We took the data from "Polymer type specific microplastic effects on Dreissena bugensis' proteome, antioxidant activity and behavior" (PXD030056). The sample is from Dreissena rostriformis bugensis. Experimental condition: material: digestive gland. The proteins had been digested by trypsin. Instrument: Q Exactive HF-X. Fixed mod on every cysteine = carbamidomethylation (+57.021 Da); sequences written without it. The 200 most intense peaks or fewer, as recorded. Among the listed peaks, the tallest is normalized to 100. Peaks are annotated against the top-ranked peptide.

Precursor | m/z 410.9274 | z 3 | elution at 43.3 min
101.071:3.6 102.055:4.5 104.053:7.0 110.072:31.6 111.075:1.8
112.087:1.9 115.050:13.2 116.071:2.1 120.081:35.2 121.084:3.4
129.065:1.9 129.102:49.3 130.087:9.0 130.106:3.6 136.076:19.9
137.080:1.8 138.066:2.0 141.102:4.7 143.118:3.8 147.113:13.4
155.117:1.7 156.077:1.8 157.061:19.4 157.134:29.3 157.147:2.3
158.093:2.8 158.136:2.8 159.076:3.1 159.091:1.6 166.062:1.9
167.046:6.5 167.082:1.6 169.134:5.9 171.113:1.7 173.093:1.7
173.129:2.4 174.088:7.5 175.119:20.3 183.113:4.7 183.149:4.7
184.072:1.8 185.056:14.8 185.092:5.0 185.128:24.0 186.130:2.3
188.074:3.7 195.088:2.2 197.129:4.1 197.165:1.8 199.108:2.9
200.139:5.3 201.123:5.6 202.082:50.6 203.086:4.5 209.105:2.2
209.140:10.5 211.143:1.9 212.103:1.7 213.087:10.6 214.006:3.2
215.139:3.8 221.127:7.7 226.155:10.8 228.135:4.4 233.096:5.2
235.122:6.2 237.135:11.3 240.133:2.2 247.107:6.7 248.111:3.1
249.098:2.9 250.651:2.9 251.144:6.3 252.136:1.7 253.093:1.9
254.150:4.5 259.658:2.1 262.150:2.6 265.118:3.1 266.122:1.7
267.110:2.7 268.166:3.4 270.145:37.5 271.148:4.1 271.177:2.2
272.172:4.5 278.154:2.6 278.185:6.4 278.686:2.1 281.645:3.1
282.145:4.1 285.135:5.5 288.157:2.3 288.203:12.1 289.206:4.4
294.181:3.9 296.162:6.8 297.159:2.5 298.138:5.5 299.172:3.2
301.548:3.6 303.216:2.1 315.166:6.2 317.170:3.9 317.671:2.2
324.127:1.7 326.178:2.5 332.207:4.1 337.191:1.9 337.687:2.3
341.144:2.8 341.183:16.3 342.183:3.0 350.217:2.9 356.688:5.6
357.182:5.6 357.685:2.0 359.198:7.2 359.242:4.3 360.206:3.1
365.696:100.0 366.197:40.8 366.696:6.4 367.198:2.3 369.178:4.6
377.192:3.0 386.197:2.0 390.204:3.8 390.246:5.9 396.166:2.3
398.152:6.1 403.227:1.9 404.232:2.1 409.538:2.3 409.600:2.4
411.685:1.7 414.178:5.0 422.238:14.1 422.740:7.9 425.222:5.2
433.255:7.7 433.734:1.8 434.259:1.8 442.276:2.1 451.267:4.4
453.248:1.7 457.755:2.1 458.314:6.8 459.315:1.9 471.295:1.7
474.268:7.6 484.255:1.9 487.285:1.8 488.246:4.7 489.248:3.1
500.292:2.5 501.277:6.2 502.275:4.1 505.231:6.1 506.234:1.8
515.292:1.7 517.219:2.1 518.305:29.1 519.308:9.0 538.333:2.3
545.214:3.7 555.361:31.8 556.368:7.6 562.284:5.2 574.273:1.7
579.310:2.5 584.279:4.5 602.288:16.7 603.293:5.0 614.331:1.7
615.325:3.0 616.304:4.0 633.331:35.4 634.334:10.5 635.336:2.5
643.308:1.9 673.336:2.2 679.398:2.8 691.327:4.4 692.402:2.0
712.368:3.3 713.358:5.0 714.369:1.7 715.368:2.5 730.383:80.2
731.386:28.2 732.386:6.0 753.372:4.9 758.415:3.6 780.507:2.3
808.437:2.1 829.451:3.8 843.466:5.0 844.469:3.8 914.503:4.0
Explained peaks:
  175.119 y1
  288.203 y2
  359.242 y3
  458.314 y4
  555.361 y5
  278.185 y5²⁺
  780.507 y7
  237.135 b2
  350.217 b3
  451.267 b4
  158.093 y1-NH3
  271.177 y2-NH3
  538.333 y5-NH3
  332.207 b3-H2O
  433.255 b4-H2O
  209.140 a2
  110.072 imm. H
  112.087 imm. R-NH3
  111.075 imm. H 13C
  278.686 y5²⁺ 13C
  289.206 y2 13C
  434.259 b4-H2O 13C
  459.315 y4 13C
  556.368 y5 13C
Leading candidate: HVITPKPVALR
Certainty: 90%
PTMs: none
Formula: C57H99N17O13
Error: -0.4 ppm
Intensity explained: 13%